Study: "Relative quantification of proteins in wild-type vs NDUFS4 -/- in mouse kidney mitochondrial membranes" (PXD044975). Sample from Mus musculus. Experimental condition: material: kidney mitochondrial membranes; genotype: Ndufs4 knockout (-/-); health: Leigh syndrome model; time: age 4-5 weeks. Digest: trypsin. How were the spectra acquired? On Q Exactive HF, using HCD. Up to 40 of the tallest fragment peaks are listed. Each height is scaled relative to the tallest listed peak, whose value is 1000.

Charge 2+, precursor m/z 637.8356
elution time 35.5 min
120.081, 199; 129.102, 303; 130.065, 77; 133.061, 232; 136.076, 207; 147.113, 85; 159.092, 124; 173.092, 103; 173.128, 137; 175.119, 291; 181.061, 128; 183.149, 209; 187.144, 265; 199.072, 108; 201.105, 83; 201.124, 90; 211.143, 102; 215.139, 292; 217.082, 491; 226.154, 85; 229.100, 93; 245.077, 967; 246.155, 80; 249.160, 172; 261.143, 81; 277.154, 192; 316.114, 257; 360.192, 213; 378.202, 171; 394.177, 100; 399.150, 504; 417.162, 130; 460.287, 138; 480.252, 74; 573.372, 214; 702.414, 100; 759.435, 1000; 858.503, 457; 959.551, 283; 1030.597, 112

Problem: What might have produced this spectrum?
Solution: DEATVGEITIAR
Estimated confidence: near certain

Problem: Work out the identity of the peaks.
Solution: int AT 173.092; int TV-CO 173.128; y1 175.119; int IT-CO 187.144; int TV 201.124; int IT 215.139; a2 217.082; b2 245.077; y2 246.155; b3 316.114; b4-H2O 399.150; b4 417.162; y4 460.287; y5 573.372; y6 702.414; y7 759.435; y8 858.503; y9 959.551; y10 1030.597

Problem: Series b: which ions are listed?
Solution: b2, b3 and b4.

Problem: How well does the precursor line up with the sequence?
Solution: theoretical_mz=637.8330; error=+4.1 ppm.

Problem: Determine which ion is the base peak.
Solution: The identity of the m/z 759.435 peak is y7: the last 7 residues (GEITIAR), charge 1+.

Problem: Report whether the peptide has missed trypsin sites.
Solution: None.